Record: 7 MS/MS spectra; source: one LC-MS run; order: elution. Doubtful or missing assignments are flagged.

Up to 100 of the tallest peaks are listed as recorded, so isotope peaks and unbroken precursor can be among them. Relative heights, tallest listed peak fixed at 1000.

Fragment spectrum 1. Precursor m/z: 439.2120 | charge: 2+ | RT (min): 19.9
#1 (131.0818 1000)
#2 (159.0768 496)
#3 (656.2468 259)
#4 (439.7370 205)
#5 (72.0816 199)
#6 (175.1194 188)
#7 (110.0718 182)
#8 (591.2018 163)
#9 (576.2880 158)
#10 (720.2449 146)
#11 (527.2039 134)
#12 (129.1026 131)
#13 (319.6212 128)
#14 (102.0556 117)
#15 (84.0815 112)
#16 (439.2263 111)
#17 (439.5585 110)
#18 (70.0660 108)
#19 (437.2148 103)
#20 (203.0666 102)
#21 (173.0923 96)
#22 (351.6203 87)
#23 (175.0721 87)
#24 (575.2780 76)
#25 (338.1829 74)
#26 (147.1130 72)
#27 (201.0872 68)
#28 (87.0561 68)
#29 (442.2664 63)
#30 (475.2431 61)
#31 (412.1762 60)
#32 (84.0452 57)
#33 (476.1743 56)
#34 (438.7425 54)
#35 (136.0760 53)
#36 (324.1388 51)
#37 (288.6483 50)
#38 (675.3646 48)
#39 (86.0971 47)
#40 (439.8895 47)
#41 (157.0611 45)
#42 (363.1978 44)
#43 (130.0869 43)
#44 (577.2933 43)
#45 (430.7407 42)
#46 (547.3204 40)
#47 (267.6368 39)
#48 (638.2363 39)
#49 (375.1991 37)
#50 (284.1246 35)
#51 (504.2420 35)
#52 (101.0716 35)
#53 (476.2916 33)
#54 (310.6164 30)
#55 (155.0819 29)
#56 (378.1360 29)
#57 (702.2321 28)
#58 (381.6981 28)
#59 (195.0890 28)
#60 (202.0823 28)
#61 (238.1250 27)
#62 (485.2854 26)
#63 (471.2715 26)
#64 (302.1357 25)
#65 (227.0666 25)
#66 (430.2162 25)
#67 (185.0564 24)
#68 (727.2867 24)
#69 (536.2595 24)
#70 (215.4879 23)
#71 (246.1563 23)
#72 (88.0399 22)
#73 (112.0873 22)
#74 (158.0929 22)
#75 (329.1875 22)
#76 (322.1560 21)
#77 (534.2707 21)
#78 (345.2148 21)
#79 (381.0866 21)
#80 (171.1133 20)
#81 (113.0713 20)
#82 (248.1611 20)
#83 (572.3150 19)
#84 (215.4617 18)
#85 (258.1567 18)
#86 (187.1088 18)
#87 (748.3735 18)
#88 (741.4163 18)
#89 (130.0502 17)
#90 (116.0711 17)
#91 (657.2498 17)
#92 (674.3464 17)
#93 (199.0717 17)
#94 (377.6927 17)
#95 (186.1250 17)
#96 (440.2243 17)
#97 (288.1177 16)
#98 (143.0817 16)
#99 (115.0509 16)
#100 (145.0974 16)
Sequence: DSVTHYR
Estimated probability: 0.95
Chemical formula: C37H56N12O13 | Backbone bonds with an ion: 6 of 6 | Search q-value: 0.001
Peak assignments: 72.0816 is imm. V; 88.0399 is a1; 110.0718 is imm. H; 112.0873 is imm. R-NH3; 136.0760 is imm. Y; 158.0929 is y1-NH3; 175.0721 is a2; 175.1194 is y1; 185.0564 is b2-H2O; 203.0666 is b2; 284.1246 is b3-H2O; 288.6483 is y4^2; 302.1357 is b3; 338.1829 is y2; 381.6981 is y6^2; 475.2431 is y3; 576.2880 is y4; 577.2933 is y4+i; 675.3646 is y5
Probable second peptide in the scan: HGEIPPTK, charge 2, m/z 439.74; its peaks: 147.1130 is y1; 195.0890 is b2; 248.1611 is y2; 345.2148 is y3; 437.2148 is b4; 442.2664 is y4; 534.2707 is b5; 741.4163 is y7

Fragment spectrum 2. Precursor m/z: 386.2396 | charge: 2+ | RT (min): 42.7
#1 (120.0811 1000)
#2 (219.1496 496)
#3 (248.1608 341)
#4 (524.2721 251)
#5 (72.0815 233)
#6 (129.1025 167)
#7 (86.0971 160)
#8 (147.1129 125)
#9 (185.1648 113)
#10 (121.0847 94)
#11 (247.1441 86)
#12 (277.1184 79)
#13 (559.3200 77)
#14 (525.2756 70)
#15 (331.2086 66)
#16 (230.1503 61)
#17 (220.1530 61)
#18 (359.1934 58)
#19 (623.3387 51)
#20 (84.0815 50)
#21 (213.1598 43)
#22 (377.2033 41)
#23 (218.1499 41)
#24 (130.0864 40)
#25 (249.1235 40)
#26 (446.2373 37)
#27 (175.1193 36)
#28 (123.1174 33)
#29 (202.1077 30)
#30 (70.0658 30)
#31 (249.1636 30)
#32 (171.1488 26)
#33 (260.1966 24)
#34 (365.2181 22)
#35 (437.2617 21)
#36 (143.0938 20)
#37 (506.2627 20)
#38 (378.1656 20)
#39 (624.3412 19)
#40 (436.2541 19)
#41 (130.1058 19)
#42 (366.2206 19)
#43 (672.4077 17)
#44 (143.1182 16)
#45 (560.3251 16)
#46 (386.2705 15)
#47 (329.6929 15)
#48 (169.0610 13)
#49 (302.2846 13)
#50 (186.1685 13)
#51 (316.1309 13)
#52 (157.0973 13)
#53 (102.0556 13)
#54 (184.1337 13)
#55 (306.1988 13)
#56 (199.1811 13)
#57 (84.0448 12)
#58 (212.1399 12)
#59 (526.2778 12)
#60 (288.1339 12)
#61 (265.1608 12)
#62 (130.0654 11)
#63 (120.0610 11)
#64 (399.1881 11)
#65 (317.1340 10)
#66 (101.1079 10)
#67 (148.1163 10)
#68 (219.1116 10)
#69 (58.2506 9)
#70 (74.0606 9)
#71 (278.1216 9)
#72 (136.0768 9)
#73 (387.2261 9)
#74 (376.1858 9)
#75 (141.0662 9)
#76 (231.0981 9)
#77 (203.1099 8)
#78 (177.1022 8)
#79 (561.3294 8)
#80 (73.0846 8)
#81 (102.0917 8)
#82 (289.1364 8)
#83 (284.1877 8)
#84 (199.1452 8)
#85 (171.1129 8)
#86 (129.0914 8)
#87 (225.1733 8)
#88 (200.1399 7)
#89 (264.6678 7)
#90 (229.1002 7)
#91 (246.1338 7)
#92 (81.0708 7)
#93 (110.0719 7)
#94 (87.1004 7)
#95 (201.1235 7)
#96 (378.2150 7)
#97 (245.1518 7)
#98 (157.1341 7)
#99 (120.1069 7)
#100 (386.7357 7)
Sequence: VLLDGVR
Estimated probability: 0.85
Lower-ranked matches: other (confidence 0.15)
Chemical formula: C34H62N10O10 | Backbone bonds with an ion: 5 of 6 | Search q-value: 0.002
Peak assignments: 72.0815 is imm. V; 73.0846 is imm. V+i; 86.0971 is imm. L/I; 87.1004 is imm. L/I+i; 175.1193 is y1; 185.1648 is a2; 186.1685 is a2+i; 213.1598 is b2; 331.2086 is y3; 446.2373 is y4; 559.3200 is y5; 560.3251 is y5+i; 561.3294 is y5+2i; 672.4077 is y6

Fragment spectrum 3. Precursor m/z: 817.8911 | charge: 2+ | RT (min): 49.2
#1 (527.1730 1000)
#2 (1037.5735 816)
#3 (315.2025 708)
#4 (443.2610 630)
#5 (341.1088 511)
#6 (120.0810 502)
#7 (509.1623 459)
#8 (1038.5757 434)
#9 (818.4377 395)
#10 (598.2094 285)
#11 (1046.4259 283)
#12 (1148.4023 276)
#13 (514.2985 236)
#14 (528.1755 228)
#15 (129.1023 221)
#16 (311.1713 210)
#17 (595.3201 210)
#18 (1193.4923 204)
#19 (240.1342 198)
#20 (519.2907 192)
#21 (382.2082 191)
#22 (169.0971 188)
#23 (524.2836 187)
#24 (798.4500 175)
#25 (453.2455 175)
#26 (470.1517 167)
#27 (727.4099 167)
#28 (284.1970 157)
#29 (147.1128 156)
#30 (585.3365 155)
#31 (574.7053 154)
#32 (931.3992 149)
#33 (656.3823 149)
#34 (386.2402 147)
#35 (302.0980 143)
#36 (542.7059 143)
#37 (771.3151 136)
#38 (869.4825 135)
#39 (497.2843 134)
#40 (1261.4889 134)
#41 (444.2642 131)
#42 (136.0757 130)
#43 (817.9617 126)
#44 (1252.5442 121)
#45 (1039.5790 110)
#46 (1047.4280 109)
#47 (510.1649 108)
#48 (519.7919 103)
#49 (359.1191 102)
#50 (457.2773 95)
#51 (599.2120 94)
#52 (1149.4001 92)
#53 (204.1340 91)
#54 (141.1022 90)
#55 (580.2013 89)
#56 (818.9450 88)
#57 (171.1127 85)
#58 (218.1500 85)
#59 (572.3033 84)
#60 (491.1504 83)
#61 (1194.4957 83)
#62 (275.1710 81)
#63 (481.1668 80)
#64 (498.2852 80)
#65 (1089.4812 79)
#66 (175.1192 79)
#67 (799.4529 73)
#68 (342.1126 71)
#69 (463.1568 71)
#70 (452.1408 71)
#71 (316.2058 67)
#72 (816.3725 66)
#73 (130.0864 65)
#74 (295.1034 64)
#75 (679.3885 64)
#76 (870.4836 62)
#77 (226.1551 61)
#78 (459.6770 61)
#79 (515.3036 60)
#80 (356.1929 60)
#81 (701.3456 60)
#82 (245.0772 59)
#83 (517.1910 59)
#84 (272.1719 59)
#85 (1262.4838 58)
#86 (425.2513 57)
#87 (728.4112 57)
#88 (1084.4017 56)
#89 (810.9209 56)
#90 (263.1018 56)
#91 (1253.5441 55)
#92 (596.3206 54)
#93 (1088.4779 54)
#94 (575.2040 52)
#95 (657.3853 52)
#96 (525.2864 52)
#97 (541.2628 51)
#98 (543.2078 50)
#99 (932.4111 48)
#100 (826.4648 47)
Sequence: no peptide assigned
Several fragments fit a peptide of similar m/z: KPEADDDM(+15.99)DDLFDDDEDAAPAK, charge 3, m/z 818.66; its peaks: 147.1128 is y1; 218.1500 is y2; 226.1551 is b2; 315.2025 is y3; 386.2402 is y4; 457.2773 is y5; 541.2628 is b5; 572.3033 is y6; 701.3456 is y7; 771.3151 is b7; 816.3725 is y8; 931.3992 is y9; 1046.4259 is y10; 1148.4023 is b10; 1193.4923 is y11; 1261.4889 is b11

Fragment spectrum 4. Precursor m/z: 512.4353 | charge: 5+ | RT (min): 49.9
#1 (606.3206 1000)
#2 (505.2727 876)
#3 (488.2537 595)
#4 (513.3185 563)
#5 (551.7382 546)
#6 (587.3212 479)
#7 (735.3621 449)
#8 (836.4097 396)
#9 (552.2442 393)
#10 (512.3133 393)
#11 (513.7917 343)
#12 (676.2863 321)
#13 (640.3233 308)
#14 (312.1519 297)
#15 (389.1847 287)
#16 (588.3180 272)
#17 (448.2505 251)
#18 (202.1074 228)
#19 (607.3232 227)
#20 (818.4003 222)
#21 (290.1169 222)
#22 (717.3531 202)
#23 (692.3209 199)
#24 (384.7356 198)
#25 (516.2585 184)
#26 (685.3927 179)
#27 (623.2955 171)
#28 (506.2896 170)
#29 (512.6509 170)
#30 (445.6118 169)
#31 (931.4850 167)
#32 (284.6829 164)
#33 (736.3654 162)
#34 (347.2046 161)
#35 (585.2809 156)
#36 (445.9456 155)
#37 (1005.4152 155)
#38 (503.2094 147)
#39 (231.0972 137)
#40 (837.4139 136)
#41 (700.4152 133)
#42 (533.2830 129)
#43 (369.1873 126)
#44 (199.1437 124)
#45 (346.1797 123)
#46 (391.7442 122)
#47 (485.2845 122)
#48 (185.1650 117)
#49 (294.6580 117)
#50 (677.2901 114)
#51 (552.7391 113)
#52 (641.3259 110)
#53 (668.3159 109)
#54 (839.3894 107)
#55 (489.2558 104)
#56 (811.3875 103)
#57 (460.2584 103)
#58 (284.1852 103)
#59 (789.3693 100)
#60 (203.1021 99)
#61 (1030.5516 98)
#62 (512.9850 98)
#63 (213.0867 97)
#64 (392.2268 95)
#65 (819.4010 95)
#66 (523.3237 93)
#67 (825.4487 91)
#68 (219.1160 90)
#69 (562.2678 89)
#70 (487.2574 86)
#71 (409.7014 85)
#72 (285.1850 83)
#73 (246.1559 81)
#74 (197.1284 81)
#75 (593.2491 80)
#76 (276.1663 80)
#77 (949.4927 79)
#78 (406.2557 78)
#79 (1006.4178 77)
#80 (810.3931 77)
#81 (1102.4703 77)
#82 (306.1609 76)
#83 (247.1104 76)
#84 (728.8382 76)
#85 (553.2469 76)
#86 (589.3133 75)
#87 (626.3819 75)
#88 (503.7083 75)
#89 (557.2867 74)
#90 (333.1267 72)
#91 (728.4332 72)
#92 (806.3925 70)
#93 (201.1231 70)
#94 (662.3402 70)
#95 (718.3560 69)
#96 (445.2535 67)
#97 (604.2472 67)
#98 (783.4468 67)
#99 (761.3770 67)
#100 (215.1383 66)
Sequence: unidentified
Several fragments fit a peptide of similar m/z: AAM(+15.99)VVVLTETGTTAR, charge 3, m/z 512.61; its peaks: 246.1559 is y2; 290.1169 is b3; 347.2046 is y3; 389.1847 is b4; 448.2505 is y4; 488.2537 is b5; 505.2727 is y5; 587.3212 is b6; 606.3206 is y6; 735.3621 is y7; 836.4097 is y8; 949.4927 is y9

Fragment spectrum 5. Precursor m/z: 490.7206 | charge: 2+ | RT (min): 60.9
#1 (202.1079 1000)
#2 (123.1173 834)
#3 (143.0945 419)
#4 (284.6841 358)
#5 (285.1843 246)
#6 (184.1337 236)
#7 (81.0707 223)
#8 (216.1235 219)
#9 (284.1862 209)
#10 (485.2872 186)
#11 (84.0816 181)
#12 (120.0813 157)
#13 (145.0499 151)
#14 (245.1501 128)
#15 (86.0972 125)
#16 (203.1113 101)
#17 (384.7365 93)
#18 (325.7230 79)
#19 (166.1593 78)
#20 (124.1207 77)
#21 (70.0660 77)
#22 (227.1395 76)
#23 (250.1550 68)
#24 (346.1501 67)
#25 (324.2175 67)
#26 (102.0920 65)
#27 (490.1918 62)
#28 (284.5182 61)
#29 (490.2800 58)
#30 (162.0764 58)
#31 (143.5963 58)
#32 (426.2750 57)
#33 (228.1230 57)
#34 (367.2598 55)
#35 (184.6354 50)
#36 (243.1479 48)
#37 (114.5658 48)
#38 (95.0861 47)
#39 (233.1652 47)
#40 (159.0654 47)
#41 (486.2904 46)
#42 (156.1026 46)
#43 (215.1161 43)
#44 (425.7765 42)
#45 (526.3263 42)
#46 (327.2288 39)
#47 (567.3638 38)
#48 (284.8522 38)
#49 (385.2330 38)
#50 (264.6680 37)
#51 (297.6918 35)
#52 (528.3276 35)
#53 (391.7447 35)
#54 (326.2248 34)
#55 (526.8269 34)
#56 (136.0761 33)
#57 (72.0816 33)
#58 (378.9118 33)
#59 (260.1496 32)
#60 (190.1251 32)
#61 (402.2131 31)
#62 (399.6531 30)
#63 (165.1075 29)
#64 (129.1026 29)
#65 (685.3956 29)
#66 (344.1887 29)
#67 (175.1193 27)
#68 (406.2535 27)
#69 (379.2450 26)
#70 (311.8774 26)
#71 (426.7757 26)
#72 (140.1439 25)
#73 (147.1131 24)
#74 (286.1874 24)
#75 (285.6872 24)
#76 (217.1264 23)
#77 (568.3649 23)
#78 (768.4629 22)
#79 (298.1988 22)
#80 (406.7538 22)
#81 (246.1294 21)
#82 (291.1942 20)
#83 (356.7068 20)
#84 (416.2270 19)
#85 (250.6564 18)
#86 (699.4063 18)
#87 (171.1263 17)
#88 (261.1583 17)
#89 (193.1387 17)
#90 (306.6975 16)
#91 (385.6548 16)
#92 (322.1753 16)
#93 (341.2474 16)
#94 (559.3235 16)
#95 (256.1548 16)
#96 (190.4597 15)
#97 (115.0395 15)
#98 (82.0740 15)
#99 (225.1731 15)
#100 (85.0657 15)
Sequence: unidentified

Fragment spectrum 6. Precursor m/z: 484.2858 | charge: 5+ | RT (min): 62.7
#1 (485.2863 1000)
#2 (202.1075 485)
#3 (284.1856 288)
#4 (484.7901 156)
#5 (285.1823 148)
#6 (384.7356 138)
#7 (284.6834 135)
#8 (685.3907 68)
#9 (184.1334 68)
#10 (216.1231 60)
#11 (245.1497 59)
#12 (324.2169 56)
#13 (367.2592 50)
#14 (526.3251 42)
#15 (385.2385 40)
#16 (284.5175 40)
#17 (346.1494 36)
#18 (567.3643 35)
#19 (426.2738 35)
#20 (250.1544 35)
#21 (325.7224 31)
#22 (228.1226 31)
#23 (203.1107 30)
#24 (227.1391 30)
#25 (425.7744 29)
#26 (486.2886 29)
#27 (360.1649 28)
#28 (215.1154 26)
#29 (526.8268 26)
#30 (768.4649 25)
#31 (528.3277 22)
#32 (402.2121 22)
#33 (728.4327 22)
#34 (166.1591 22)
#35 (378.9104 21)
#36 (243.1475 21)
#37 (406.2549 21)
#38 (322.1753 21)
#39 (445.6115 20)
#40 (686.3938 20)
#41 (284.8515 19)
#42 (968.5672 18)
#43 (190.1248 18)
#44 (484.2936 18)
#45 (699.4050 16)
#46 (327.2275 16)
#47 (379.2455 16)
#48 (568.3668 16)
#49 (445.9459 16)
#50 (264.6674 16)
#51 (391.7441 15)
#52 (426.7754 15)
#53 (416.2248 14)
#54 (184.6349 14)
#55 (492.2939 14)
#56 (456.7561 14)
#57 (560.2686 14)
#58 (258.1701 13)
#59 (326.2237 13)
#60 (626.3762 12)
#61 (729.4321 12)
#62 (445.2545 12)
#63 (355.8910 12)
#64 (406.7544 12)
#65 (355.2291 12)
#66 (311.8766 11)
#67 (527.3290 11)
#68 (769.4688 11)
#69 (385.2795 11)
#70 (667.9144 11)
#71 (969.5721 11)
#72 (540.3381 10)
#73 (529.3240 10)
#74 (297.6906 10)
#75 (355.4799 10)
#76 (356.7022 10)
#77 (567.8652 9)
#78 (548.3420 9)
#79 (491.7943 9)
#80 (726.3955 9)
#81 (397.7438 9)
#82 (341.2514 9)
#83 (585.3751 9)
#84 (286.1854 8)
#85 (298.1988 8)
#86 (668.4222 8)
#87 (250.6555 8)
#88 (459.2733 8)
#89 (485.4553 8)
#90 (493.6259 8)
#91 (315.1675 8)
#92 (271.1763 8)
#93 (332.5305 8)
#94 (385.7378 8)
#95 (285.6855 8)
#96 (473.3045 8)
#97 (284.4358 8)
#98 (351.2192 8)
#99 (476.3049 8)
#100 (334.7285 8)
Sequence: no confident match

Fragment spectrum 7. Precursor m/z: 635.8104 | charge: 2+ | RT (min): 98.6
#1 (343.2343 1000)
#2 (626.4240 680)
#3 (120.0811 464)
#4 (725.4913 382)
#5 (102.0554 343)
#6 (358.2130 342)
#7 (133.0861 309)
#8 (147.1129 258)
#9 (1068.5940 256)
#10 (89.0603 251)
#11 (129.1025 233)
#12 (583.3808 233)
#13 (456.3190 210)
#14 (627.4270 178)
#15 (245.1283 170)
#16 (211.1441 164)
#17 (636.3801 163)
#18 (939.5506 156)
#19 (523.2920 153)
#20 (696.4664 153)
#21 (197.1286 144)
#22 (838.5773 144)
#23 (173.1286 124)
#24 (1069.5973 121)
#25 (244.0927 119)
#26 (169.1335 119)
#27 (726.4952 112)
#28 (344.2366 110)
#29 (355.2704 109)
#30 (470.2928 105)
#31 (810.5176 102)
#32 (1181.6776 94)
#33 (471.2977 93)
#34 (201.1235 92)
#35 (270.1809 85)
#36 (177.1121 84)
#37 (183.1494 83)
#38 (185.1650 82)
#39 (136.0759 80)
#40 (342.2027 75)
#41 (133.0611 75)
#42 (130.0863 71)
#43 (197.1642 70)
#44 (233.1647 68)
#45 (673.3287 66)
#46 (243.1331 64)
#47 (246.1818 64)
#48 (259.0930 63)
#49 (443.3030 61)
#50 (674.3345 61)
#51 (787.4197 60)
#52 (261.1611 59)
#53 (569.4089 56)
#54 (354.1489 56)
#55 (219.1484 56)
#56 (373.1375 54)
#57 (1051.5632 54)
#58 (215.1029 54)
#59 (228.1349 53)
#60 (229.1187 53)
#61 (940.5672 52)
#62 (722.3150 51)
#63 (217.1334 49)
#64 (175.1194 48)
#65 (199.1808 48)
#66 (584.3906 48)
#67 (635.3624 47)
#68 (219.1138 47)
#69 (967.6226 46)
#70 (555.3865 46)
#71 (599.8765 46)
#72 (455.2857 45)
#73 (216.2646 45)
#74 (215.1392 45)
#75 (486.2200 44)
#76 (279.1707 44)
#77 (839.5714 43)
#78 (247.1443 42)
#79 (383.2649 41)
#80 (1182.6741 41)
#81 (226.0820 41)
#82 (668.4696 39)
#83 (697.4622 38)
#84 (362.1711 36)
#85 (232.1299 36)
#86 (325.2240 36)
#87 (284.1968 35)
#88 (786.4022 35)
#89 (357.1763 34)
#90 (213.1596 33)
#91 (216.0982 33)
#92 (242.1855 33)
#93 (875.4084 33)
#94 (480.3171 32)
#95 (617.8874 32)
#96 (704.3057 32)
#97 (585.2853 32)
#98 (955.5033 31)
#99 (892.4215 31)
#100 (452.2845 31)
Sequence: not identified
Several fragments fit a peptide of similar m/z: KIIDILNEELVGLLPVK, charge 3, m/z 636.06; its peaks: 147.1129 is y1; 242.1855 is b2; 246.1818 is y2; 343.2343 is y3; 355.2704 is b3; 456.3190 is y4; 583.3808 is b5; 626.4240 is y6; 696.4664 is b6; 725.4913 is y7; 838.5773 is y8; 939.5506 is b8; 967.6226 is y9; 1068.5940 is b9; 1181.6776 is b10

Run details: Organism(s): Ectocarpus siliculosus. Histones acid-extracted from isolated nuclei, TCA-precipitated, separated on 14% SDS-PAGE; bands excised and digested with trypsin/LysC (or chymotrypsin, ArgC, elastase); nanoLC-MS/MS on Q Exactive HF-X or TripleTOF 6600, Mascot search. Experimental condition: strain: Ec32; material: histones from isolated nuclei; extract: acid-extracted histones, SDS-PAGE gel band, protease digest. Protease: trypsin. The measurements used Q Exactive HF-X as the mass spectrometer and HCD for fragmentation.